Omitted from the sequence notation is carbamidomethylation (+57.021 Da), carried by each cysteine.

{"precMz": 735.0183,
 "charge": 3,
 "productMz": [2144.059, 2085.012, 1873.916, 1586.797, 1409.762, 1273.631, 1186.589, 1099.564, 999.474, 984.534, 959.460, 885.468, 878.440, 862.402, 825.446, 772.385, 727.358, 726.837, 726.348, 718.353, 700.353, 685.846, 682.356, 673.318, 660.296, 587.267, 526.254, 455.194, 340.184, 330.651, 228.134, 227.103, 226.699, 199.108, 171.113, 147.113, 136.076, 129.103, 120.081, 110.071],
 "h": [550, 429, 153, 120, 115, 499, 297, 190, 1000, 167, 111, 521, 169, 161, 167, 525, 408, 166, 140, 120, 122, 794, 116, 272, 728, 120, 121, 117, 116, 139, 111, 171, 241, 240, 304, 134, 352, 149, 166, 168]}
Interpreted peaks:
136.076,Imm-Y
171.113,b2
330.651,y6^2
340.184,int. PEL
660.296,y6
999.474,y9
Sequence: VATAPELYGACAPELPGESDR, toss-up, 60%; or another sequence or form, toss-up, 40%

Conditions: Species of origin: Homo sapiens. Sample conditions: material: cell lysate immunoprecipitate; genotype: USP20-Flag overexpression; treatment: control IgG pull-down. The protease here was trypsin. What were the spectra measured on? Orbitrap Exploris 480. The peak lists were processed by MaxQuant, which moves fragments of known charge to their 1+ m/z.